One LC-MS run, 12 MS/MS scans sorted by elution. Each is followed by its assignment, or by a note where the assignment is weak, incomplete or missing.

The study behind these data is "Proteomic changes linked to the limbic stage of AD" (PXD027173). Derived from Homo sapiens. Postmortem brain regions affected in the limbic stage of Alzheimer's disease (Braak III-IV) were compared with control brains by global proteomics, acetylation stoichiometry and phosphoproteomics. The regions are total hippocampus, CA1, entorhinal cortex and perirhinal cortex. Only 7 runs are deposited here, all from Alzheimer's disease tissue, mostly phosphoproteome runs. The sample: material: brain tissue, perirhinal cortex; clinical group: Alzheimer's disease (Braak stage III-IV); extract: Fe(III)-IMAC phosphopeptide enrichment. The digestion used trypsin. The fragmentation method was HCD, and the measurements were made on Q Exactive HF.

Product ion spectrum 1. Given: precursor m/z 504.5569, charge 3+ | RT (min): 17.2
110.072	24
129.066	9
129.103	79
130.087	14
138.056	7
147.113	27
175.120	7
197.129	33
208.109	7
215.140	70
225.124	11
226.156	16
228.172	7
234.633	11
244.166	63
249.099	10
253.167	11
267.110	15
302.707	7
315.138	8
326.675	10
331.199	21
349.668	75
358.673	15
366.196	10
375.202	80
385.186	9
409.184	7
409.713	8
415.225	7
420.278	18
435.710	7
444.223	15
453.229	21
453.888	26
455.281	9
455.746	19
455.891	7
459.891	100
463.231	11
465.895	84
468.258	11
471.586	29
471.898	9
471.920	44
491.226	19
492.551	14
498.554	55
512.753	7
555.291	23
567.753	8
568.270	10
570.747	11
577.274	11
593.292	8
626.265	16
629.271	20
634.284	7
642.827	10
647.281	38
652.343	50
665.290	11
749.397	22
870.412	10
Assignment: EIEHSS(ph)PPSHSPK 90%; else EIEHS(ph)SPPSHSPK 10%
These differ only in where the modification sits.
Order taken from the database: E1-E3, H4-S6
Annotated peaks (top candidate): 147.11 y1 +K | 244.17 y2 +P | 331.20 y3 +S | 468.26 y4 +H | 234.63 y4++ | 555.29 y5 +S | 652.34 y6 +P | 326.68 y6++ | 749.40 y7 +P | 375.20 y7++ | 570.75 y10++ +HSS(ph) | 129.10 y1-H2O | 130.09 y1-NH3 | 226.16 y2-H2O | 366.20 y7-H2O++ | 409.71 y8-H3PO4++ | 453.23 y9-H3PO4++ | 626.27 y11-H2O++ | 642.83 y12-H3PO4++ | 225.12 b2-H2O | 491.23 b4-H2O | 665.29 b6-H3PO4 | 215.14 a2 | 471.90 p-H3PO4+++ | 498.55 p-H2O+++ | 249.10 internal-EH-H2O | 267.11 internal-EH | 409.18 internal-PSHS | 110.07 immonium H

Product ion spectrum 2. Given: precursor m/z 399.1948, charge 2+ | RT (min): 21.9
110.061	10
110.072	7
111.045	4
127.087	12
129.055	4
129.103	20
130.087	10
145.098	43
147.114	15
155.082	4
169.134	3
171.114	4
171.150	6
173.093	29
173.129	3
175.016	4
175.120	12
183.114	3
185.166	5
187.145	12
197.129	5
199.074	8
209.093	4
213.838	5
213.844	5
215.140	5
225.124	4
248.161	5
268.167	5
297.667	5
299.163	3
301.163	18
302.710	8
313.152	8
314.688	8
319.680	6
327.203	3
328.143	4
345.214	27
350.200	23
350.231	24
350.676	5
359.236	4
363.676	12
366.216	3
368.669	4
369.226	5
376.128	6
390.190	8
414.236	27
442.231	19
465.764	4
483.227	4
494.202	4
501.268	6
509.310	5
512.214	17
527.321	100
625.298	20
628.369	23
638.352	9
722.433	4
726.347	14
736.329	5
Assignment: TAVT(ph)TPK 55%; else TAVTT(ph)PK 15%; else TAVT(ph)PTK 5%
Annotated peaks (top candidate): 147.11 y1 +K | 345.21 y3 +TP | 625.30 y5 +VT(ph) | 313.15 y5++ | 173.09 b2 +TA | 129.10 y1-H2O | 130.09 y1-NH3 | 327.20 y3-H2O | 527.32 y5-H3PO4 | 155.08 b2-H2O | 145.10 a2 | 390.19 p-H2O++ | 171.11 internal-AV

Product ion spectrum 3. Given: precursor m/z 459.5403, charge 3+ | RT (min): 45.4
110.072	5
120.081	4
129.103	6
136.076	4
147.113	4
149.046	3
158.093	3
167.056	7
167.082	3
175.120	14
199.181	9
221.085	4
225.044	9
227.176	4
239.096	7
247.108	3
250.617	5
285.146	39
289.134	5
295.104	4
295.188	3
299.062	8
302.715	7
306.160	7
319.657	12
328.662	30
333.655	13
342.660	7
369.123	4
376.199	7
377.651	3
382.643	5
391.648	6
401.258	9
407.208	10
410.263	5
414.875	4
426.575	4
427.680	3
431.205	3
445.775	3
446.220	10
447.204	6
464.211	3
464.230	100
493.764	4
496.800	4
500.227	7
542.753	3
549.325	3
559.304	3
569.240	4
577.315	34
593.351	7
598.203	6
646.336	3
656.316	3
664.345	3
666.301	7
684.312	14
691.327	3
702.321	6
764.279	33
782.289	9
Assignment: EYRS(ph)PSLGTMR 98%
Order taken from the database: E1-Y2, R3-P5
Annotated peaks: 175.12 y1 +R | 306.16 y2 +M | 407.21 y3 +T | 464.23 y4 +G | 577.32 y5 +L | 664.35 y6 +S | 542.75 y9++ +RS(ph)P | 158.09 y1-NH3 | 289.13 y2-NH3 | 446.22 y4-H2O | 447.20 y4-NH3 | 559.30 y5-H2O | 646.34 y6-H2O | 493.76 y9-H3PO4++ | 431.21 b3-H2O | 598.20 b4-H2O | 702.32 b6-H3PO4 | 782.29 b6-H2O | 391.65 b6-H2O++ | 136.08 immonium Y

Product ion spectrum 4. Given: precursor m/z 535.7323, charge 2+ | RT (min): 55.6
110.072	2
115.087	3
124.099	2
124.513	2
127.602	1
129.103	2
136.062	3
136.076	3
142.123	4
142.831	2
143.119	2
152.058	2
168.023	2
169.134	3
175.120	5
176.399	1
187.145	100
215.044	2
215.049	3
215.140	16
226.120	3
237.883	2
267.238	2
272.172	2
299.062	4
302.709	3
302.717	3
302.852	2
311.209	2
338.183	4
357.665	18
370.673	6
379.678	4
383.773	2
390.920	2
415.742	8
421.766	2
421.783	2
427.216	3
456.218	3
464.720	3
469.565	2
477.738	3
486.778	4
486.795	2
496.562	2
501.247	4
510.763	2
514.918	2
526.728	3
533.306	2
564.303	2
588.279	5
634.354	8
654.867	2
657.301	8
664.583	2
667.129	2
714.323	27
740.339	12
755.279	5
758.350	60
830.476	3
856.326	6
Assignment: TITS(ph)SYYR 98%
Order taken from the database: T1-I2
Annotated peaks: 175.12 y1 +R | 338.18 y2 +Y | 501.25 y3 +Y | 588.28 y4 +S | 755.28 y5 +S(ph) | 856.33 y6 +T | 215.14 b2 +TI | 657.30 y5-H3PO4 | 758.35 y6-H3PO4 | 379.68 y6-H3PO4++ | 187.15 a2 | 526.73 p-H2O++ | 136.08 immonium Y

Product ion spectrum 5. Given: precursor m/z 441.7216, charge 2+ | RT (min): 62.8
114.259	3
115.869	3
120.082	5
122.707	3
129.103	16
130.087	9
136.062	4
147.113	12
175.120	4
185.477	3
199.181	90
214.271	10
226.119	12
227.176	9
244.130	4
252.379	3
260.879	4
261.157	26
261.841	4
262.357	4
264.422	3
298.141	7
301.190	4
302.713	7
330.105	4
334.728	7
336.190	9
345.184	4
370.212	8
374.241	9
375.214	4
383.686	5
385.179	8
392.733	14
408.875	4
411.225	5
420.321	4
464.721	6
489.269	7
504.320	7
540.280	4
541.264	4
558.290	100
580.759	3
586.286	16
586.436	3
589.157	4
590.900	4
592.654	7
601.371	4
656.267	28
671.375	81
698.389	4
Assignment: LIS(ph)DINK 99%
Order taken from the database: none
Annotated peaks: 147.11 y1 +K | 261.16 y2 +N | 374.24 y3 +I | 489.27 y4 +D | 656.27 y5 +S(ph) | 385.18 y6++ +I | 227.18 b2 +LI | 129.10 y1-H2O | 130.09 y1-NH3 | 244.13 y2-NH3 | 558.29 y5-H3PO4 | 671.38 y6-H3PO4 | 336.19 y6-H3PO4++ | 411.23 b4-H3PO4 | 199.18 a2 | 392.73 p-H3PO4++

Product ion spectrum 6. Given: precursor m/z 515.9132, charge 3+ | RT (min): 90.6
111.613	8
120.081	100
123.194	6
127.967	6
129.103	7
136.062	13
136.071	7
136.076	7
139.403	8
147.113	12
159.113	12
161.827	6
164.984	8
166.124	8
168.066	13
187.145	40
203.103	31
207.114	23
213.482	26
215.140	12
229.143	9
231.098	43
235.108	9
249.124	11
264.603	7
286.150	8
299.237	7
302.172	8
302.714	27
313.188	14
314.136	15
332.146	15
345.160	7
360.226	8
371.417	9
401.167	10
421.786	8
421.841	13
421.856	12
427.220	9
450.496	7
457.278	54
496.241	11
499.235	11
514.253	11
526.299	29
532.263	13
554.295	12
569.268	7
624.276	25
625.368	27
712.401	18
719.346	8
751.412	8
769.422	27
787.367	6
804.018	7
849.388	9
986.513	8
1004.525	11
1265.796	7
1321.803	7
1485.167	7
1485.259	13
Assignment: TETISFGSVS(ph)PGGVK 99%
Order taken from the database: T1-E2, I4-S5, F6-V9, G12-V14
Annotated peaks: 147.11 y1 +K | 360.23 y4 +GGV | 457.28 y5 +P | 229.14 y5++ | 624.28 y6 +S(ph) | 231.10 b2 +TE | 332.15 b3 +T | 532.26 b5 +IS | 129.10 y1-H2O | 526.30 y6-H3PO4 | 625.37 y7-H3PO4 | 313.19 y7-H3PO4++ | 712.40 y8-H3PO4 | 769.42 y9-H3PO4 | 849.39 y9-H2O | 314.14 b3-H2O | 427.22 b4-H2O | 514.25 b5-H2O | 203.10 a2 | 187.15 internal-TI-CO | 207.11 internal-SF-CO | 215.14 internal-TI | 235.11 internal-SF | 302.17 internal-TIS | 120.08 immonium F

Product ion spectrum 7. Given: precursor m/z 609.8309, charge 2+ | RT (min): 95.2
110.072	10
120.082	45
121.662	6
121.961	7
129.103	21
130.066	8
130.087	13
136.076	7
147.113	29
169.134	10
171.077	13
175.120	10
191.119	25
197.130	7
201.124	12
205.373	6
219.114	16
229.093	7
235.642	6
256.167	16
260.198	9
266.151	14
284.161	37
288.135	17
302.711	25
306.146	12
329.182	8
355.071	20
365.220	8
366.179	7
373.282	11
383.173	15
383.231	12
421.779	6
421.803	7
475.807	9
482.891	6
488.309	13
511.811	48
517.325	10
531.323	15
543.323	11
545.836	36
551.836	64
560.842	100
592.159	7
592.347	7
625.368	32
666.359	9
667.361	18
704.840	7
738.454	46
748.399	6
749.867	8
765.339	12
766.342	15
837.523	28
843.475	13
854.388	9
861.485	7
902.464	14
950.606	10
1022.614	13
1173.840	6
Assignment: ST(ph)LVLHDLLK 85%; else S(ph)TLVLHDLLK 10%
These differ only in where the modification sits.
Order taken from the database: S1-T2
Annotated peaks (top candidate): 147.11 y1 +K | 260.20 y2 +L | 373.28 y3 +L | 488.31 y4 +D | 625.37 y5 +H | 738.45 y6 +L | 837.52 y7 +V | 950.61 y8 +L | 475.81 y8++ | 366.18 b6++ | 129.10 y1-H2O | 130.09 y1-NH3 | 517.33 y9-H3PO4++ | 171.08 b2-H3PO4 | 284.16 b3-H3PO4 | 383.23 b4-H3PO4 | 748.40 b7-H3PO4 | 861.49 b8-H3PO4 | 560.84 p-H3PO4++ | 110.07 immonium H

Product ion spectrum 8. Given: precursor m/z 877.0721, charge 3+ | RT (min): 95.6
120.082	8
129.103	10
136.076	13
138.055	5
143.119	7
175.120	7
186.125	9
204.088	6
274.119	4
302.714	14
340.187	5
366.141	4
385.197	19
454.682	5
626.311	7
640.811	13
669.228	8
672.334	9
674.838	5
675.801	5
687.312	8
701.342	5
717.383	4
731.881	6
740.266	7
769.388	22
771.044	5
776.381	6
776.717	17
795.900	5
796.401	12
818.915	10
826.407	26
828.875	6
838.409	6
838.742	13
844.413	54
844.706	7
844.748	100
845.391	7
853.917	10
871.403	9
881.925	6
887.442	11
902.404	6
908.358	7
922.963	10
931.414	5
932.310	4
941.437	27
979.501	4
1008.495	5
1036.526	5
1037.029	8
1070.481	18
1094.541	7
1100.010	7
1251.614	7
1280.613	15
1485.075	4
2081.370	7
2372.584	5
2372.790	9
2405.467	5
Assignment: FGS(ph)ADNIAHLKDPLEDGPPEEAAR 99%
Order taken from the database: F1-D5, L10-D12, P13-L14, P19-A23
Annotated peaks: 175.12 y1 +R | 672.33 y6 | 769.39 y7 +P | 385.20 y7++ | 826.41 y8 +G | 941.44 y9 +D | 1070.48 y10 +E | 1280.61 y12 +PL | 640.81 y12++ | 818.92 y15++ +LKD | 887.44 y16++ +H | 922.96 y17++ +A | 979.50 y18++ +I | 1036.53 y19++ +N | 902.40 b16++ | 274.12 b3-H3PO4 | 687.31 b7-H3PO4 | 1008.50 b10-H3PO4 | 1251.61 b12-H3PO4 | 626.31 b12-H3PO4++ | 674.84 b13-H3PO4++ | 795.90 b15-H3PO4++ | 881.93 b17-H3PO4++ | 844.41 p-H3PO4+++ | 871.40 p-NH3+++ | 340.19 internal-PLE | 120.08 immonium F | 844.75 p-H3PO4+++ iso1 | 1037.03 y19++ iso1

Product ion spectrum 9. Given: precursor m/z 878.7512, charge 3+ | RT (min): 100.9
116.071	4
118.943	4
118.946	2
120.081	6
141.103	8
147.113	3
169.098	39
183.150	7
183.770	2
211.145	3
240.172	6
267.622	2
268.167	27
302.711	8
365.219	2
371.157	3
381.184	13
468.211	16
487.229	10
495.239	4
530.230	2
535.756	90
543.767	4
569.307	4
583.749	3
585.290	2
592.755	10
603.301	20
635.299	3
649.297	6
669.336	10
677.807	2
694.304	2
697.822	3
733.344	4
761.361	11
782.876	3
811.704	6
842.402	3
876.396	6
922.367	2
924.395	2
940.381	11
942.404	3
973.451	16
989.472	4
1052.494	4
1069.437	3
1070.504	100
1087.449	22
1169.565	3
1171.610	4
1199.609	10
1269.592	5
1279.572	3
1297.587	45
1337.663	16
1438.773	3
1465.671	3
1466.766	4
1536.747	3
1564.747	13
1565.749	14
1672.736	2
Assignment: LTRES(ph)GTDFPIPAVPPGTDPETEK 60%; else LT(ph)RESGTDFPIPAVPPGTDPETEK 30%; else LTRESGT(ph)DFPIPAVPPGTDPETEK 5%
These differ only in where the modification sits.
Annotated peaks (top candidate): 147.11 y1 +K | 603.30 y5 | 876.40 y8 +GTD | 973.45 y9 +P | 487.23 y9++ | 1070.50 y10 +P | 535.76 y10++ | 1169.57 y11 +V | 585.29 y11++ | 1337.66 y13 +PA | 669.34 y13++ | 940.38 b8 | 1087.45 b9 +F | 592.76 b10++ +P | 1297.59 b11 +I | 649.30 b11++ | 697.82 b12++ +P | 1465.67 b13 +A | 733.34 b13++ | 1564.75 b14 +V | 782.88 b14++ | 1052.49 y10-H2O | 569.31 b5-H3PO4 | 842.40 b8-H3PO4 | 922.37 b8-H2O | 989.47 b9-H3PO4 | 1069.44 b9-H2O | 495.24 b9-H3PO4++ | 543.77 b10-H3PO4++ | 583.75 b10-H2O++ | 1199.61 b11-H3PO4 | 1279.57 b11-H2O | 1466.77 b14-H3PO4 | 1269.59 a11 | 1536.75 a14 | 141.10 internal-PA-CO | 169.10 internal-PA | 183.15 internal-PI-CO | 211.15 internal-PI | 268.17 internal-PAV | 365.22 internal-PAVP | 371.16 internal-PGTD | 468.21 internal-PPGTD | 120.08 immonium F | 1565.75 b14 iso1

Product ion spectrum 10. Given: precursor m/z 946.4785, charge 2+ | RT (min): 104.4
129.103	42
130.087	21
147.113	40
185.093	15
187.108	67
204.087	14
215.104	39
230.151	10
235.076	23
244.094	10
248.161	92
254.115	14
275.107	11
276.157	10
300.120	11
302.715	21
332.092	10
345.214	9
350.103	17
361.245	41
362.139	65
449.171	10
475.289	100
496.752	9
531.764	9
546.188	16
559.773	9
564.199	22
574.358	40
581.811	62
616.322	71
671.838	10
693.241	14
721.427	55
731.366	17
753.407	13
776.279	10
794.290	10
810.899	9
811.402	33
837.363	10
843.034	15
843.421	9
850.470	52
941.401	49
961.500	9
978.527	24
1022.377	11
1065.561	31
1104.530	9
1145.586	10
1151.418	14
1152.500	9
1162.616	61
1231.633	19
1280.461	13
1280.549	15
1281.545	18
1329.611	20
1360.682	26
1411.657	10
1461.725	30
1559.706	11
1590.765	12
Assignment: ALSPLLQEVPSASSS(ph)PTK 40%; else ALSPLLQEVPSASS(ph)SPTK 30%; else ALSPLLQEVPSAS(ph)SSPTK 15%
These differ only in where the modification sits.
Annotated peaks (top candidate): 147.11 y1 +K | 248.16 y2 +T | 345.21 y3 +P | 941.40 y9 | 810.90 y15++ | 129.10 y1-H2O | 130.09 y1-NH3 | 230.15 y2-H2O | 843.42 y9-H3PO4 | 1280.55 y12-NH3 | 1281.55 y12-NH3 iso1

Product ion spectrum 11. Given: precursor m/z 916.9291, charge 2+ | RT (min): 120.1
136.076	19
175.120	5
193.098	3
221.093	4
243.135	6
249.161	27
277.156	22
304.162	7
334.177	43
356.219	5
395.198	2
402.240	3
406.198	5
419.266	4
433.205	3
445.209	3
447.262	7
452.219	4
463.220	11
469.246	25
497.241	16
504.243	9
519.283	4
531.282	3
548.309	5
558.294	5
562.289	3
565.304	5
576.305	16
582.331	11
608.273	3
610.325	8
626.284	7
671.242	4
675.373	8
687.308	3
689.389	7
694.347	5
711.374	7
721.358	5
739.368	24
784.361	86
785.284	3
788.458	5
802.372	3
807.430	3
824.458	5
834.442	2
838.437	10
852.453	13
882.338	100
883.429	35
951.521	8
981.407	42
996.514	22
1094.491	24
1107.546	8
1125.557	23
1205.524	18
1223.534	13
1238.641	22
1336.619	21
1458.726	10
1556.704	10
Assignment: IYGVC(cam)GS(ph)FSSFFIIR 20%; else IYGVC(cam)GSFS(ph)SFFIIR 15%; else IYGVC(cam)GSFSS(ph)FFIIR 10%
These differ only in where the modification sits.
Annotated peaks (top candidate): 175.12 y1 +R | 1556.70 y13 | 277.16 b2 +IY | 334.18 b3 +G | 852.45 y7-NH3 | 1223.53 y10-NH3 | 1458.73 y13-H3PO4 | 249.16 a2 | 136.08 immonium Y

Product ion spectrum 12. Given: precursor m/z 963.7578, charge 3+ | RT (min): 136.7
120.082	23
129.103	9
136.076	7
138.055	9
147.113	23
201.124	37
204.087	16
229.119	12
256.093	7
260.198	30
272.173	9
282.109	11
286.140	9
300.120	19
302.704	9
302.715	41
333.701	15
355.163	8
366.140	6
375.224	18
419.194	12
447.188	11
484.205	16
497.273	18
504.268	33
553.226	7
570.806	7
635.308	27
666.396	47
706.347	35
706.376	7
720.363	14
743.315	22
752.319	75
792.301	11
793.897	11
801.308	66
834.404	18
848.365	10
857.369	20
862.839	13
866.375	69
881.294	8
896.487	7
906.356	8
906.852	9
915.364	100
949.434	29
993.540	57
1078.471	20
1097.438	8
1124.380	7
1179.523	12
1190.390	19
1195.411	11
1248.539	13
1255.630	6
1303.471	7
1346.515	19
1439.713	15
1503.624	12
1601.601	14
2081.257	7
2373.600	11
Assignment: TS(ph)FDQDSDVDIFPSDFPTEPPSLPR 45%; else T(ph)SFDQDSDVDIFPSDFPTEPPSLPR 30%; else TSFDQDS(ph)DVDIFPSDFPTEPPSLPR 15%
These differ only in where the modification sits.
Annotated peaks (top candidate): 272.17 y2 +PR | 666.40 y6 | 333.70 y6++ | 896.49 y8 +TE | 993.54 y9 +P | 497.27 y9++ | 570.81 y10++ +F | 1255.63 y11 +D | 1439.71 y13 +PS | 720.36 y13++ | 793.90 y14++ +F | 1190.39 b10 | 1303.47 b11 +I | 282.11 internal-PSD-H2O | 300.12 internal-PSD | 447.19 internal-FPSD | 120.08 immonium F